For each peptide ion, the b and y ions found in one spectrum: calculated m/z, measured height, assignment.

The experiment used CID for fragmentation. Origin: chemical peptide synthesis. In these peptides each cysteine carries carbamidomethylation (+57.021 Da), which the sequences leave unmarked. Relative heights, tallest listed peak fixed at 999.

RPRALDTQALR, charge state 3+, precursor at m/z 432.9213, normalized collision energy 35
m_z 175.119 | I 100 | annotation y1
m_z 205.635 | I 30 | annotation b3^2
m_z 241.153 | I 20 | annotation b4^2
m_z 254.161 | I 30 | annotation b2
m_z 288.203 | I 20 | annotation y2
m_z 297.695 | I 30 | annotation b5^2
m_z 355.209 | I 999 | annotation b6^2
m_z 359.240 | I 80 | annotation y3
m_z 405.733 | I 30 | annotation b7^2
m_z 469.762 | I 120 | annotation b8^2
m_z 487.299 | I 60 | annotation y4
m_z 505.281 | I 240 | annotation b9^2
m_z 522.301 | I 30 | annotation y9^2
m_z 561.823 | I 130 | annotation b10^2
m_z 570.828 | I 160 | annotation y10^2
m_z 588.346 | I 509 | annotation y5
m_z 703.373 | I 30 | annotation y6
m_z 887.495 | I 10 | annotation y8

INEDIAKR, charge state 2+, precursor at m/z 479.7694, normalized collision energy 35
m_z 175.119 | I 140 | annotation y1
m_z 228.134 | I 200 | annotation b2
m_z 244.171 | I 50 | annotation y4^2
m_z 301.685 | I 20 | annotation y5^2
m_z 303.214 | I 70 | annotation y2
m_z 357.177 | I 190 | annotation b3
m_z 366.206 | I 110 | annotation y6^2
m_z 374.251 | I 200 | annotation y3
m_z 423.227 | I 999 | annotation y7^2
m_z 472.204 | I 100 | annotation b4
m_z 487.335 | I 190 | annotation y4
m_z 585.288 | I 50 | annotation b5
m_z 602.362 | I 340 | annotation y5
m_z 656.325 | I 30 | annotation b6
m_z 731.405 | I 559 | annotation y6
m_z 784.420 | I 30 | annotation b7
m_z 845.448 | I 160 | annotation y7

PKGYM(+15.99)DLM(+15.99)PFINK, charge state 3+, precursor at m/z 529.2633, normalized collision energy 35
m_z 226.155 | I 30 | annotation b2
m_z 261.156 | I 40 | annotation y2
m_z 309.684 | I 180 | annotation y5^2
m_z 354.655 | I 40 | annotation b6^2
m_z 374.240 | I 50 | annotation y3
m_z 383.202 | I 110 | annotation y6^2
m_z 411.197 | I 120 | annotation b7^2
m_z 439.744 | I 70 | annotation y7^2
m_z 446.240 | I 10 | annotation b4
m_z 484.714 | I 320 | annotation b8^2
m_z 497.257 | I 10 | annotation y8^2
m_z 521.308 | I 20 | annotation y4
m_z 593.275 | I 50 | annotation b5
m_z 606.775 | I 30 | annotation b10^2
m_z 618.361 | I 999 | annotation y5
m_z 663.317 | I 40 | annotation b11^2
m_z 680.817 | I 10 | annotation y11^2
m_z 708.302 | I 80 | annotation b6
m_z 720.339 | I 50 | annotation b12^2
m_z 744.865 | I 10 | annotation y12^2
m_z 765.396 | I 230 | annotation y6
m_z 821.386 | I 80 | annotation b7
m_z 968.422 | I 70 | annotation b8

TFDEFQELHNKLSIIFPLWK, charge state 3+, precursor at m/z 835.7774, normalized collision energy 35
m_z 249.123 | I 30 | annotation b2
m_z 333.192 | I 60 | annotation y2
m_z 364.150 | I 70 | annotation b3
m_z 446.276 | I 20 | annotation y3
m_z 493.193 | I 90 | annotation b4
m_z 543.329 | I 230 | annotation y4
m_z 558.844 | I 20 | annotation y9^2
m_z 574.256 | I 20 | annotation b9^2
m_z 622.892 | I 90 | annotation y10^2
m_z 631.278 | I 20 | annotation b10^2
m_z 640.261 | I 80 | annotation b5
m_z 679.913 | I 140 | annotation y11^2
m_z 690.397 | I 390 | annotation y5
m_z 695.325 | I 230 | annotation b11^2
m_z 748.443 | I 230 | annotation y12^2
m_z 751.867 | I 619 | annotation b12^2
m_z 768.320 | I 70 | annotation b6
m_z 795.383 | I 200 | annotation b13^2
m_z 803.481 | I 529 | annotation y6
m_z 804.985 | I 340 | annotation y13^2
m_z 851.925 | I 190 | annotation b14^2
m_z 869.506 | I 70 | annotation y14^2
m_z 897.362 | I 60 | annotation b7
m_z 908.467 | I 280 | annotation b15^2
m_z 916.565 | I 350 | annotation y7
m_z 933.535 | I 190 | annotation y15^2
m_z 982.002 | I 190 | annotation b16^2
m_z 1003.598 | I 679 | annotation y8
m_z 1007.070 | I 350 | annotation y16^2
m_z 1010.447 | I 60 | annotation b8
m_z 1030.528 | I 50 | annotation b17^2
m_z 1071.591 | I 240 | annotation y17^2
m_z 1087.070 | I 180 | annotation b18^2
m_z 1116.682 | I 280 | annotation y9
m_z 1129.104 | I 999 | annotation y18^2
m_z 1147.505 | I 120 | annotation b9
m_z 1180.110 | I 110 | annotation b19^2
m_z 1202.639 | I 20 | annotation y19^2
m_z 1244.776 | I 20 | annotation y10
m_z 1261.548 | I 40 | annotation b10
m_z 1389.643 | I 20 | annotation b11
m_z 1495.878 | I 10 | annotation y12

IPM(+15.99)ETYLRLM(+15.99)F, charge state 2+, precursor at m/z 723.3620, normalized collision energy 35
m_z 313.122 | I 20 | annotation y2
m_z 426.206 | I 30 | annotation y3
m_z 487.222 | I 20 | annotation b4
m_z 510.763 | I 10 | annotation b8^2
m_z 567.305 | I 20 | annotation b9^2
m_z 582.307 | I 110 | annotation y4
m_z 588.270 | I 40 | annotation b5
m_z 618.294 | I 70 | annotation y9^2
m_z 640.823 | I 120 | annotation b10^2
m_z 666.820 | I 999 | annotation y10^2
m_z 695.391 | I 160 | annotation y5
m_z 751.333 | I 20 | annotation b6
m_z 858.454 | I 100 | annotation y6
m_z 864.417 | I 30 | annotation b7
m_z 959.502 | I 110 | annotation y7
m_z 1020.518 | I 60 | annotation b8
m_z 1088.544 | I 90 | annotation y8
m_z 1133.602 | I 40 | annotation b9
m_z 1235.580 | I 70 | annotation y9

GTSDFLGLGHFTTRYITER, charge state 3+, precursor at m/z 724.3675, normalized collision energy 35
m_z 361.135 | I 30 | annotation b4
m_z 405.209 | I 20 | annotation y3
m_z 419.233 | I 30 | annotation y6^2
m_z 508.204 | I 50 | annotation b5
m_z 518.293 | I 20 | annotation y4
m_z 520.280 | I 30 | annotation y8^2
m_z 593.814 | I 80 | annotation y9^2
m_z 617.299 | I 30 | annotation b12^2
m_z 621.288 | I 60 | annotation b6
m_z 662.344 | I 90 | annotation y10^2
m_z 667.822 | I 40 | annotation b13^2
m_z 678.309 | I 60 | annotation b7
m_z 681.357 | I 50 | annotation y5
m_z 690.855 | I 370 | annotation y11^2
m_z 745.873 | I 40 | annotation b14^2
m_z 747.397 | I 140 | annotation y12^2
m_z 775.907 | I 999 | annotation y13^2
m_z 791.393 | I 70 | annotation b8
m_z 827.405 | I 40 | annotation b15^2
m_z 832.449 | I 420 | annotation y14^2
m_z 848.415 | I 40 | annotation b9
m_z 883.947 | I 60 | annotation b16^2
m_z 905.984 | I 240 | annotation y15^2
m_z 934.471 | I 20 | annotation b17^2
m_z 963.497 | I 100 | annotation y16^2
m_z 985.474 | I 40 | annotation b10
m_z 998.992 | I 50 | annotation b18^2
m_z 1007.013 | I 230 | annotation y17^2

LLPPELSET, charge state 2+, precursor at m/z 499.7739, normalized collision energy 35
m_z 227.175 | I 390 | annotation b2
m_z 249.108 | I 30 | annotation y2
m_z 324.228 | I 40 | annotation b3
m_z 336.140 | I 410 | annotation y3
m_z 421.281 | I 40 | annotation b4
m_z 449.224 | I 260 | annotation y4
m_z 550.324 | I 190 | annotation b5
m_z 578.267 | I 30 | annotation y5
m_z 663.408 | I 999 | annotation b6
m_z 675.320 | I 70 | annotation y6
m_z 750.440 | I 90 | annotation b7
m_z 772.372 | I 549 | annotation y7
m_z 879.482 | I 360 | annotation b8
m_z 885.456 | I 20 | annotation y8

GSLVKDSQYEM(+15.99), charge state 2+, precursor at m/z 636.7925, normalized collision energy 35
m_z 243.158 | I 27 | annotation b5^2
m_z 258.145 | I 133 | annotation b3
m_z 295.096 | I 253 | annotation y2
m_z 300.671 | I 27 | annotation b6^2
m_z 357.213 | I 373 | annotation b4
m_z 408.217 | I 67 | annotation b8^2
m_z 458.159 | I 813 | annotation y3
m_z 485.308 | I 80 | annotation b5
m_z 489.748 | I 27 | annotation b9^2
m_z 508.224 | I 93 | annotation y8^2
m_z 554.269 | I 133 | annotation b10^2
m_z 564.766 | I 320 | annotation y9^2
m_z 586.218 | I 173 | annotation y4
m_z 600.335 | I 200 | annotation b6
m_z 608.282 | I 93 | annotation y10^2
m_z 673.250 | I 107 | annotation y5
m_z 687.367 | I 226 | annotation b7
m_z 788.277 | I 440 | annotation y6
m_z 815.426 | I 946 | annotation b8
m_z 916.372 | I 839 | annotation y7
m_z 978.489 | I 759 | annotation b9
m_z 1015.440 | I 333 | annotation y8
m_z 1107.532 | I 999 | annotation b10
m_z 1128.524 | I 13 | annotation y9

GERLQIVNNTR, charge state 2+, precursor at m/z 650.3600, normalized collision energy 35
m_z 187.071 | I 20 | annotation b2
m_z 276.167 | I 40 | annotation y2
m_z 343.172 | I 160 | annotation b3
m_z 390.210 | I 60 | annotation y3
m_z 422.735 | I 10 | annotation y7^2
m_z 455.759 | I 10 | annotation b8^2
m_z 456.257 | I 40 | annotation b4
m_z 504.252 | I 210 | annotation y4
m_z 512.780 | I 10 | annotation b9^2
m_z 557.328 | I 999 | annotation y9^2
m_z 563.304 | I 30 | annotation b10^2
m_z 584.315 | I 120 | annotation b5
m_z 603.321 | I 310 | annotation y5
m_z 621.849 | I 20 | annotation y10^2
m_z 697.399 | I 150 | annotation b6
m_z 716.405 | I 310 | annotation y6
m_z 796.468 | I 280 | annotation b7
m_z 844.464 | I 310 | annotation y7
m_z 910.510 | I 150 | annotation b8
m_z 957.548 | I 380 | annotation y8
m_z 1024.553 | I 100 | annotation b9
m_z 1125.601 | I 130 | annotation b10

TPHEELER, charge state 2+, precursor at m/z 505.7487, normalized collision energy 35
m_z 406.698 | I 999 | annotation y6^2
m_z 455.225 | I 10 | annotation y7^2
m_z 546.288 | I 10 | annotation y4
m_z 675.331 | I 20 | annotation y5
m_z 812.390 | I 20 | annotation y6

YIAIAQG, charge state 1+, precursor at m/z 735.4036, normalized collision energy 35
m_z 275.135 | I 50 | annotation y3
m_z 277.155 | I 100 | annotation b2
m_z 348.192 | I 370 | annotation b3
m_z 388.219 | I 120 | annotation y4
m_z 459.256 | I 190 | annotation y5
m_z 461.276 | I 420 | annotation b4
m_z 532.313 | I 749 | annotation b5
m_z 572.340 | I 100 | annotation y6
m_z 660.372 | I 999 | annotation b6

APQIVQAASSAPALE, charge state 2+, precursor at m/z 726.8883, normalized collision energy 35
m_z 261.145 | I 79 | annotation y2
m_z 410.240 | I 63 | annotation b4
m_z 429.234 | I 999 | annotation y4
m_z 500.271 | I 206 | annotation y5
m_z 509.308 | I 159 | annotation b5
m_z 587.304 | I 143 | annotation y6
m_z 637.367 | I 174 | annotation b6
m_z 674.336 | I 492 | annotation y7
m_z 708.404 | I 381 | annotation b7
m_z 745.373 | I 95 | annotation y8
m_z 779.441 | I 492 | annotation b8
m_z 816.410 | I 143 | annotation y9
m_z 866.473 | I 206 | annotation b9
m_z 944.468 | I 174 | annotation y10
m_z 953.505 | I 159 | annotation b10
m_z 1024.542 | I 904 | annotation b11
m_z 1043.537 | I 63 | annotation y11
m_z 1121.595 | I 16 | annotation b12
m_z 1192.632 | I 190 | annotation b13
m_z 1305.716 | I 16 | annotation b14